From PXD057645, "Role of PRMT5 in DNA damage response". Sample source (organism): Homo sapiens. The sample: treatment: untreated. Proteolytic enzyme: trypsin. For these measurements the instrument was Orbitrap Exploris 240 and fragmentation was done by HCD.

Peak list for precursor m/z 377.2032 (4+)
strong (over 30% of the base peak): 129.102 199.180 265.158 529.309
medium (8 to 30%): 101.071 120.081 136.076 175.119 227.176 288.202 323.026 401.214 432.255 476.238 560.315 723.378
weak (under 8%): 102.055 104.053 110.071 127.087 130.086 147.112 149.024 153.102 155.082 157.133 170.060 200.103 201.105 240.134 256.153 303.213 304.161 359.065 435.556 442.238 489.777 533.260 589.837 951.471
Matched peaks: {"175.119": "y(1)", "304.161": "y(2)", "432.255": "y(3)", "560.315": "y(4)", "723.378": "y(5)", "951.471": "y(7)", "476.238": "y(7)^2+", "533.260": "y(8)^2+", "157.133": "a(2)", "442.238": "AQKN internal", "101.071": "immonium Q", "102.055": "immonium E", "104.053": "immonium M", "136.076": "immonium Y"}
Match: LAQKNPMYQKER
ID confidence: 99%
Molecular formula: C65H108N20O19S
Calculated mass: 1504.7820 Da
Explained intensity: 27%
Cleavages seen: 7 of 11
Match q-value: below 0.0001
Source protein: Splicing factor, proline- and glutamine-rich (SFPQ, P23246)
Location: 463-474
Protein's organism: Homo sapiens